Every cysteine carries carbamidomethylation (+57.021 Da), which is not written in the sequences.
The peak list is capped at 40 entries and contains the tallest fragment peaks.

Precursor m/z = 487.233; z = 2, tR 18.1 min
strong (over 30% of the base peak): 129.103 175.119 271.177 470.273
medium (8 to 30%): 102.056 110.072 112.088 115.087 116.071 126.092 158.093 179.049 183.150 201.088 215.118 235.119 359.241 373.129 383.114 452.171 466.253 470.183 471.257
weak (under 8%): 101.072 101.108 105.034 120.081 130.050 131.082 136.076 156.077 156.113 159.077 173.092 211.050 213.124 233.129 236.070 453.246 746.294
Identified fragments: 179.05 (y1), 236.07 (y2), 373.13 (y3), 470.18 (y4), 746.29 (y6), 452.17 (y4-H2O), 101.11 (a1), 102.06 (imm E), 110.07 (imm H), 120.08 (imm F)
Best candidate: KVFEPHGC, 90%
Elemental formula: C43H64N12O12S; Explained intensity: 17%; Residues the ladder does not order: K1-V2, F3-E4

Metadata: The sample originates from Macrostomum lignano. Sample details: strain: DV1; material: tail tissue; extract: deglycosylated. Digestion enzyme: Lys-N. MS/MS on Q Exactive, fragmentation by HCD.